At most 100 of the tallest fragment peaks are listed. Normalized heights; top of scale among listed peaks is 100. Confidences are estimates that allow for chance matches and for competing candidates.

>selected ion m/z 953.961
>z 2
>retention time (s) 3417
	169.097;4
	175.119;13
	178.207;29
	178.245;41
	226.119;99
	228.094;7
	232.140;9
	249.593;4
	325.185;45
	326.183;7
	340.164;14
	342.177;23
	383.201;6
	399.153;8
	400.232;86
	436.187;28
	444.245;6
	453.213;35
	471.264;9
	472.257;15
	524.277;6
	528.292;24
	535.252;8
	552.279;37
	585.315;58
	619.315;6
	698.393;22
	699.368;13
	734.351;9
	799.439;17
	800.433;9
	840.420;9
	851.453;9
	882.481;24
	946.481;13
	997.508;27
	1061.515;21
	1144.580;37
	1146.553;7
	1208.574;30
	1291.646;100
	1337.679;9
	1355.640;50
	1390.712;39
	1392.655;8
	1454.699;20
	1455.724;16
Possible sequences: {"[Acetyl]-ANPQVFFDM[Oxidation]TIGGAPAGR": "99%"}
Modifications: acetylation on the N-terminus and oxidation on M9 | Molecular formula: C84H127N23O26S | Cleavages seen: 14 of 17 | Protein match: Peptidyl-prolyl cis-trans isomerase (H9U2Q2) | Protein positions: 2-19 | Measured neutral mass: 1905.907 Da
Peak identities:
175.119  y1
232.140  y2
400.232  y4
471.264  y5
528.292  y6
585.315  y7
698.393  y8
799.439  y9
946.481  y10
1061.515  y11
1208.574  y12
1355.640  y13
1454.699  y14
840.420  y16(2+)
228.094  b2
453.213  b4
552.279  b5
383.201  y4-NH3
882.481  y10-CH4SO
997.508  y11-CH4SO
1144.580  y12-CH4SO
1291.646  y13-CH4SO
1390.712  y14-CH4SO
436.187  b4-NH3
535.252  b5-NH3
169.097  internal AP
226.119  internal PQ
325.185  internal PQV
340.164  internal NPQ
472.257  internal PQVF
734.351  internal PQVFFD

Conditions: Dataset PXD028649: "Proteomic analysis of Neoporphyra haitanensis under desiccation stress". Organism(s): Pyropia haitanensis. Sample details: material: thalli; treatment: desiccation to 5% relative water content. Peptides were generated by digestion with trypsin. MS instrument: Orbitrap Fusion Lumos | fragmentation: HCD.